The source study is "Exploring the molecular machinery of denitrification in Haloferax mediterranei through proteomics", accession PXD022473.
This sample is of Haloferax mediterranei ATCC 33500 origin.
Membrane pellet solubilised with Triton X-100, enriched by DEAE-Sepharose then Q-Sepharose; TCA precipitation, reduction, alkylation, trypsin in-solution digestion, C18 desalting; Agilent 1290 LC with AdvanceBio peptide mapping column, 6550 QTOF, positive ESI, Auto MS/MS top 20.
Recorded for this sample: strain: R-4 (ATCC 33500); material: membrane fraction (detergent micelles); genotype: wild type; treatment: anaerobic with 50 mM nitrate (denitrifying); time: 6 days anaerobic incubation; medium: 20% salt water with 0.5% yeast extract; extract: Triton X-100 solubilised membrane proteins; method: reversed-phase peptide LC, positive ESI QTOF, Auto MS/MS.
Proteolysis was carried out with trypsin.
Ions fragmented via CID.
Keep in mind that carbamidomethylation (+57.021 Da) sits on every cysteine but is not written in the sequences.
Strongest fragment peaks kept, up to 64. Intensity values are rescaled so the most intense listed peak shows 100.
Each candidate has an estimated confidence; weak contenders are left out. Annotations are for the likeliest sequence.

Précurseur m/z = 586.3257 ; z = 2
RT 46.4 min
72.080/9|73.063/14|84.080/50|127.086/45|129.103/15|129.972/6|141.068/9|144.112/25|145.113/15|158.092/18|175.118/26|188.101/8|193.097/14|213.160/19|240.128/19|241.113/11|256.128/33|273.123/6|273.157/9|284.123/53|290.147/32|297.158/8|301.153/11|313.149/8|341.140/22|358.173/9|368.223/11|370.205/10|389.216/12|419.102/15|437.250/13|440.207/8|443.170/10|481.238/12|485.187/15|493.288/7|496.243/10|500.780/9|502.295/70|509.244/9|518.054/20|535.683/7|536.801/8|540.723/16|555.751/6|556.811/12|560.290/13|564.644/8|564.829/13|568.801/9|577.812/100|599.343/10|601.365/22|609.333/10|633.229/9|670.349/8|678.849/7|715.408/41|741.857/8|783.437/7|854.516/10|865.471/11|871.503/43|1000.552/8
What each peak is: 175.118 is y1, 290.147 is y2, 389.216 is y3, 502.295 is y4, 601.365 is y5, 715.408 is y6, 871.503 is y8, 1000.552 is y9, 500.780 is y9++, 301.153 is b2, 358.173 is b3, 670.349 is b6, 783.437 is b7, 158.092 is y1-NH3, 273.123 is y2-NH3, 284.123 is b2-NH3, 341.140 is b3-NH3, 440.207 is b4-NH3, 865.471 is b8-NH3, 144.112 is a1, 273.157 is a2, 577.812 is p-NH3++, 213.160 is internal VL, 72.080 is immonium V
Proposed peptide: K(+43.01)EGVNVLVDR
How sure: 0.65
Lower-ranked matches: (+43.01)-KEGVNVLVDR [0.25]
The site of the modification is ambiguous.
Source protein: Aldehyde dehydrogenase (putA, I3R3V2)
Residues: 344-353
Taxon: Haloferax mediterranei